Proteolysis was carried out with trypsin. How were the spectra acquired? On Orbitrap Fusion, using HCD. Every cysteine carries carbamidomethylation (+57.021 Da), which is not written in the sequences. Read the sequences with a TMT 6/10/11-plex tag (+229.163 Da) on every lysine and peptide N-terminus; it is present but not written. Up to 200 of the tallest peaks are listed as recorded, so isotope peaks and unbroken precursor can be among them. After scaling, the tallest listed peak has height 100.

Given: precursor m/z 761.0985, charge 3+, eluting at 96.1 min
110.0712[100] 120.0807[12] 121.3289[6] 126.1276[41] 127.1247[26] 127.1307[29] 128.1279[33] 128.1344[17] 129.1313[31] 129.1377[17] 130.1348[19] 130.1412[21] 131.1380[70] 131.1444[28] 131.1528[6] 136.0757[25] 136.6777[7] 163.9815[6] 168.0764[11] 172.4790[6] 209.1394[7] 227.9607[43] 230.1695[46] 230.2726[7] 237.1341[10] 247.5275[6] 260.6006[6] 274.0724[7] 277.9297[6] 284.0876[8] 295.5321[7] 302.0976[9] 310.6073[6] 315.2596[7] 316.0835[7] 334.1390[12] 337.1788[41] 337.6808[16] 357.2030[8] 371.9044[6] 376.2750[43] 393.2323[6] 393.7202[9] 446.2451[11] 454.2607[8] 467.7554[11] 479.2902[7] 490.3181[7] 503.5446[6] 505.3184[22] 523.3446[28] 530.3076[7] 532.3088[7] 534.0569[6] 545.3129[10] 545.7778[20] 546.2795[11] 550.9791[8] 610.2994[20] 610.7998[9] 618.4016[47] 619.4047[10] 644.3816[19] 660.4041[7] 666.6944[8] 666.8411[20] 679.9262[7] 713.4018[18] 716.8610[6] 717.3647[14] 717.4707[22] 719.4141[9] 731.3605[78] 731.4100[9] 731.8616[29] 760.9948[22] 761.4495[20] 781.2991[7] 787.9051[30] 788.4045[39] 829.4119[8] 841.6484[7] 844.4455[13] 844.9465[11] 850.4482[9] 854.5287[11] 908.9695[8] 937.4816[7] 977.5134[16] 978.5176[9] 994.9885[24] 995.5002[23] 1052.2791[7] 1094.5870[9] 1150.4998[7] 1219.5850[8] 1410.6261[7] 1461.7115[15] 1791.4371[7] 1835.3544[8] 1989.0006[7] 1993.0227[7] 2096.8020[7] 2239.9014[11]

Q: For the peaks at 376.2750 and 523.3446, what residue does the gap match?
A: The residue matching the gap of 147.0696 is phenylalanine (F), residue mass 147.0684.

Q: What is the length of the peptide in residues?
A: A total of 16 residues.

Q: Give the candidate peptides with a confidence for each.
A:
1. TDVVSYTVLAELTHFK (confidence 0.99)

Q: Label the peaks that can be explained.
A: 376.2750 = y1 | 523.3446 = y2 | 660.4041 = y3 | 446.2451 = b2 | 545.3129 = b3 | 644.3816 = b4 | 731.4100 = b5 | 1094.5870 = b8 | 713.4018 = b5-H2O | 977.5134 = b7-H2O | 110.0712 = H immonium | 120.0807 = F immonium | 136.0757 = Y immonium | 230.1695 = whole tag | 126.1276 = reporter | 127.1247 = reporter | 127.1307 = reporter | 128.1279 = reporter | 128.1344 = reporter | 129.1313 = reporter | 129.1377 = reporter | 130.1348 = reporter | 130.1412 = reporter | 131.1380 = reporter | 131.1444 = reporter | 978.5176 = b7-H2O M+1